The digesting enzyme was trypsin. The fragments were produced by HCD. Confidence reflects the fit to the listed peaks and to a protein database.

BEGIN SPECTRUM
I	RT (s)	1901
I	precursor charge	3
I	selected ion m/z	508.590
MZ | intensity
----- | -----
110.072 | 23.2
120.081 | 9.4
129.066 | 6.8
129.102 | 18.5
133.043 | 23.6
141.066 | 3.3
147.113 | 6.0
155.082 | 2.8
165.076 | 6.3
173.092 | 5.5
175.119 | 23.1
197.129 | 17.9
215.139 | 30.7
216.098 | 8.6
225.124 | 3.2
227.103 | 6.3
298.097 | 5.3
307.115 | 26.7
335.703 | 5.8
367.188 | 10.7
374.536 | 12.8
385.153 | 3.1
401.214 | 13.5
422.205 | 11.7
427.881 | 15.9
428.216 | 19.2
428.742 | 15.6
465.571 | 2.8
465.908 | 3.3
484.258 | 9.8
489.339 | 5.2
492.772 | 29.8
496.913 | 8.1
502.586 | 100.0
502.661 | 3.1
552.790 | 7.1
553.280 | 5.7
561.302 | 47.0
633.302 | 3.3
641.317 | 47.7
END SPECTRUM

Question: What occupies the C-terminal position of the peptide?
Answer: The residue is arginine (R).

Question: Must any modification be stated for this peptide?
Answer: Yes. Present: carbamidomethylation on C3.

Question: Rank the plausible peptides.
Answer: ELC(cam)HQWLRPER
Certainty: 99%

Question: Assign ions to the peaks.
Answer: 110.072: imm. H, 133.043: imm. C(cam), 175.119: y(1), 215.139: a(2), 225.124: b(2)-H2O, 227.103: internal-PE, 298.097: internal-C(cam)H, 335.703: y(5)++, 374.536: y(8)+++, 385.153: b(3)-H2O, 401.214: y(3), 427.881: y(9)+++, 428.216: y(9)+++ 13C, 428.742: y(6)++, 484.258: y(7)-NH3++, 492.772: y(7)++, 502.586: precursor-H2O+++, 552.790: y(8)-NH3++, 561.302: y(8)++, 641.317: y(9)++